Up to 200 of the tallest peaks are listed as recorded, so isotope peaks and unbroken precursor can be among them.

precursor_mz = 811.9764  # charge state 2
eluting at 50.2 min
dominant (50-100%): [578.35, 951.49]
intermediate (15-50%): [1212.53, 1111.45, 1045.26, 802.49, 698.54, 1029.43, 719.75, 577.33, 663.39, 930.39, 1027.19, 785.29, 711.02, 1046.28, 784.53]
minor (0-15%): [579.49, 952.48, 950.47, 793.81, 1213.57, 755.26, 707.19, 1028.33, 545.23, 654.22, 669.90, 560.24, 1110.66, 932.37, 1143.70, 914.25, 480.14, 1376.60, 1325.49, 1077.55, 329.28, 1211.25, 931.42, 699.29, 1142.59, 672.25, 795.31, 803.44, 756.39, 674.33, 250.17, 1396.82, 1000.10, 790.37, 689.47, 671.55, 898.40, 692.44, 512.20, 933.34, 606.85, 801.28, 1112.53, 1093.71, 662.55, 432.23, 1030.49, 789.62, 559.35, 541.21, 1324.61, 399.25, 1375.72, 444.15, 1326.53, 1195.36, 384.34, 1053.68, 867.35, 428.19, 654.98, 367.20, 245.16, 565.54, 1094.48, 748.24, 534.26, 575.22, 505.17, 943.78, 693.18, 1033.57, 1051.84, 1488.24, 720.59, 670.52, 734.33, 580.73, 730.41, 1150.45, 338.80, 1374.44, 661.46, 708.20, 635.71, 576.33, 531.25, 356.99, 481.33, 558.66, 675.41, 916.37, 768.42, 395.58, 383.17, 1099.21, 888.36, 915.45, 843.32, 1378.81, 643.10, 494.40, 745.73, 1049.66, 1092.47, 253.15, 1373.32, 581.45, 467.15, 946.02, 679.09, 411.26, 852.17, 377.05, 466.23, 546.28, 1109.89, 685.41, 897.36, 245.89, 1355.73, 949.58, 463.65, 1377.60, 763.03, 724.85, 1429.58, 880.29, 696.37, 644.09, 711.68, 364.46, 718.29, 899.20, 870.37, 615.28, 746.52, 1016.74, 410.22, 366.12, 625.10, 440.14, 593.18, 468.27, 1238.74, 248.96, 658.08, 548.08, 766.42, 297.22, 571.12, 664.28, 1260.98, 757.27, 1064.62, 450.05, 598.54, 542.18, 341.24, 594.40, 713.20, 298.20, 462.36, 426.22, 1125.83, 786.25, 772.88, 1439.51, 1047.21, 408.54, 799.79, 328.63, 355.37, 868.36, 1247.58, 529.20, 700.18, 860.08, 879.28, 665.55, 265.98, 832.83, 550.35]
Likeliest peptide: not identified

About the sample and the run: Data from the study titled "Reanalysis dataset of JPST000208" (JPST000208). Taxon: Homo sapiens. Experimental condition: material: cultured cells; health: colorectal cancer; mixed cell lines: SW480 (non-metastatic) and SW620 (metastatic). For digestion, trypsin was used. Mass spectrometer used: LTQ Orbitrap Velos. Fragment masses are of low resolution, good to about 0.5 m/z.